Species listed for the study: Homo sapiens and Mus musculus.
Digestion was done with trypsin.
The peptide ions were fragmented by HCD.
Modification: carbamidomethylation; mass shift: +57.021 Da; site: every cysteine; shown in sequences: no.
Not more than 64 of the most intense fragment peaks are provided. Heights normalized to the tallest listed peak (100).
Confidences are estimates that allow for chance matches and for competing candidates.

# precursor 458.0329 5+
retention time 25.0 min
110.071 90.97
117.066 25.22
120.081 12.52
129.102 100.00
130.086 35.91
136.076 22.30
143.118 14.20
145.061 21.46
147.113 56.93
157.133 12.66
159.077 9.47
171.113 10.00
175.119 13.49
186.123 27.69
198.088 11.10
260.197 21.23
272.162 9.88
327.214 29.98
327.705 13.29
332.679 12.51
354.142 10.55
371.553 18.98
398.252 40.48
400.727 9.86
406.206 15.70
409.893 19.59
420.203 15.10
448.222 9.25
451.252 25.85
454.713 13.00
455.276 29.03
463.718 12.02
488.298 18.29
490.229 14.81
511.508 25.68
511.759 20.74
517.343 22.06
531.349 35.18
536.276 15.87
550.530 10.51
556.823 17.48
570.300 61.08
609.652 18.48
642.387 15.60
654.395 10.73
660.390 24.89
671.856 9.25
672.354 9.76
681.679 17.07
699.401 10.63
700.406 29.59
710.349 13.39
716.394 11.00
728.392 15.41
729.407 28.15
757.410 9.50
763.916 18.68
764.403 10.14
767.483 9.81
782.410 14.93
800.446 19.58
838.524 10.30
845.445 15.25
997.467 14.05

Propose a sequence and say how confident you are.
SGVTDHYALDDHHALHLTRK, 99%

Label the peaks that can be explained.
m/z 110.071: imm(H)
m/z 117.066: a2
m/z 129.102: y1-H2O
m/z 130.086: y1-NH3
m/z 136.076: imm(Y)
m/z 145.061: b2
m/z 147.113: y1
m/z 327.705: y5(2+)
m/z 354.142: TDH internal
m/z 371.553: y9(3+)
m/z 409.893: y10(3+)
m/z 463.718: b9-H2O(2+)
m/z 488.298: y8(2+)
m/z 517.343: y4
m/z 556.823: y9(2+)
m/z 609.652: y15(3+)
m/z 654.395: y5
m/z 671.856: y11(2+)
m/z 672.354: y11(2+) M+1
m/z 681.679: y17(3+)
m/z 728.392: y12(2+)
m/z 763.916: y13(2+)
m/z 767.483: y6
m/z 838.524: y7
m/z 845.445: y14(2+)

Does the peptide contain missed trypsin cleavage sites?
It contains 1, located after R19.

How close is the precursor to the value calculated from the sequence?
Calculated m/z 458.0333 implies an error of -0.9 ppm.

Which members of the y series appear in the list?
y1, y4, y5, y6, y7, y8, y9, y10, y11, y12, y13, y14, y15 and y17.